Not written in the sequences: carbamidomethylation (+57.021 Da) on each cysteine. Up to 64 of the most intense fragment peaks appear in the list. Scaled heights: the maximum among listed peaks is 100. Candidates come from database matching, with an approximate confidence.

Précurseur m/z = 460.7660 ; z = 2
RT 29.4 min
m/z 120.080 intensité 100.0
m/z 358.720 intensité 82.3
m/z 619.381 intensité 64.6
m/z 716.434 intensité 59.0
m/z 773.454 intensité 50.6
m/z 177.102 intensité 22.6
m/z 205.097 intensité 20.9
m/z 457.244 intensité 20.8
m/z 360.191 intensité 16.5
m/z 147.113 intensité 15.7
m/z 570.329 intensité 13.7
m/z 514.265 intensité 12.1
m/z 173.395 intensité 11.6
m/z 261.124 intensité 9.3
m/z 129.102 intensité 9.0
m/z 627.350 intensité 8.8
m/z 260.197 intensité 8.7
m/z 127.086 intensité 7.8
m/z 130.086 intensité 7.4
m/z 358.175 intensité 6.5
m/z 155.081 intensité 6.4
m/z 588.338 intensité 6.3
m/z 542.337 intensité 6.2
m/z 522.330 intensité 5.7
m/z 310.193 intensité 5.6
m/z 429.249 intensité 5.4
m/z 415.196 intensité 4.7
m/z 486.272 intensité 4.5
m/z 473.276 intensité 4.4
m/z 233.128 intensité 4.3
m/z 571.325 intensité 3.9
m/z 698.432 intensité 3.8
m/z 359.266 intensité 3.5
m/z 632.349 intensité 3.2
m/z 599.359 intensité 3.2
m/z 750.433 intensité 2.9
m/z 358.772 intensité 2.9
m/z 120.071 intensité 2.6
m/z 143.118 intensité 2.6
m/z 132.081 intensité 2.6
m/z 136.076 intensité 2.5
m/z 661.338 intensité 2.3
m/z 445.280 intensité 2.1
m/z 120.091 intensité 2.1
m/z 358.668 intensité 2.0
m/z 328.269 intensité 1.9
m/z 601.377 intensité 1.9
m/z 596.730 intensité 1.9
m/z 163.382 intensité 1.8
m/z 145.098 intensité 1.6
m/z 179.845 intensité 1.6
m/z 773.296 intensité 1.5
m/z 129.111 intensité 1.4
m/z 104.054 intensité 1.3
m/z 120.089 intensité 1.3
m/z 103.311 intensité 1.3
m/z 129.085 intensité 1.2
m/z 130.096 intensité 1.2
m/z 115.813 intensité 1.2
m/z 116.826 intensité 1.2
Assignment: FGPPYVIK - secure, 99%
Modifications: none | Molecular formula: C47H69N9O10 | Mass error: +0.8 ppm | Share of listed intensity explained: 83% | From protein: Phosphoribosylamine--glycine ligase (purD, A0A0D8FVE0) | Location: 123-130 | Species: Ferrimicrobium acidiphilum | Stretches of unproven order: none
Peak annotations:
m/z 120.080 intensité 100.0 = imm F
m/z 358.720 intensité 82.3 = y6++
m/z 619.381 intensité 64.6 = y5+
m/z 716.434 intensité 59.0 = y6+
m/z 773.454 intensité 50.6 = y7+
m/z 177.102 intensité 22.6 = a2+
m/z 205.097 intensité 20.9 = b2+
m/z 457.244 intensité 20.8 = int. PPYV
m/z 360.191 intensité 16.5 = int. PYV
m/z 147.113 intensité 15.7 = y1+
m/z 570.329 intensité 13.7 = int. PPYVI
m/z 514.265 intensité 12.1 = n/a
m/z 173.395 intensité 11.6 = n/a
m/z 261.124 intensité 9.3 = int. PY
m/z 129.102 intensité 9.0 = y1-H2O+
m/z 627.350 intensité 8.8 = n/a
m/z 260.197 intensité 8.7 = y2+
m/z 127.086 intensité 7.8 = int. GP-CO
m/z 130.086 intensité 7.4 = y1-NH3+
m/z 358.175 intensité 6.5 = int. PPY
m/z 155.081 intensité 6.4 = int. GP
m/z 588.338 intensité 6.3 = n/a
m/z 542.337 intensité 6.2 = n/a
m/z 522.330 intensité 5.7 = y4+
m/z 310.193 intensité 5.6 = y5++
m/z 429.249 intensité 5.4 = n/a
m/z 415.196 intensité 4.7 = int. GPPY
m/z 486.272 intensité 4.5 = n/a
m/z 473.276 intensité 4.4 = int. PYVI
m/z 233.128 intensité 4.3 = int. PY-CO
m/z 571.325 intensité 3.9 = n/a
m/z 698.432 intensité 3.8 = n/a
m/z 359.266 intensité 3.5 = y3+
m/z 632.349 intensité 3.2 = n/a
m/z 599.359 intensité 3.2 = n/a
m/z 750.433 intensité 2.9 = n/a
m/z 358.772 intensité 2.9 = n/a
m/z 120.071 intensité 2.6 = n/a
m/z 143.118 intensité 2.6 = n/a
m/z 132.081 intensité 2.6 = n/a
m/z 136.076 intensité 2.5 = imm Y
m/z 661.338 intensité 2.3 = b6+
m/z 445.280 intensité 2.1 = n/a
m/z 120.091 intensité 2.1 = n/a
m/z 358.668 intensité 2.0 = n/a
m/z 328.269 intensité 1.9 = n/a
m/z 601.377 intensité 1.9 = n/a
m/z 596.730 intensité 1.9 = n/a
m/z 163.382 intensité 1.8 = n/a
m/z 145.098 intensité 1.6 = n/a
m/z 179.845 intensité 1.6 = n/a
m/z 773.296 intensité 1.5 = n/a
m/z 129.111 intensité 1.4 = n/a
m/z 104.054 intensité 1.3 = n/a
m/z 120.089 intensité 1.3 = n/a
m/z 103.311 intensité 1.3 = n/a
m/z 129.085 intensité 1.2 = n/a
m/z 130.096 intensité 1.2 = n/a
m/z 115.813 intensité 1.2 = n/a
m/z 116.826 intensité 1.2 = n/a

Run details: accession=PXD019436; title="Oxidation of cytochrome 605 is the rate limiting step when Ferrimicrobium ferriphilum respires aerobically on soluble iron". The material is from Ferrimicrobium acidiphilum DSM 19497. Conditions of this sample: run type: fraction series; strain: DSM 19497; material: cells; fraction: basic reverse phase fraction 11. The digestion used trypsin. Instrument and fragmentation method: Orbitrap Fusion, HCD.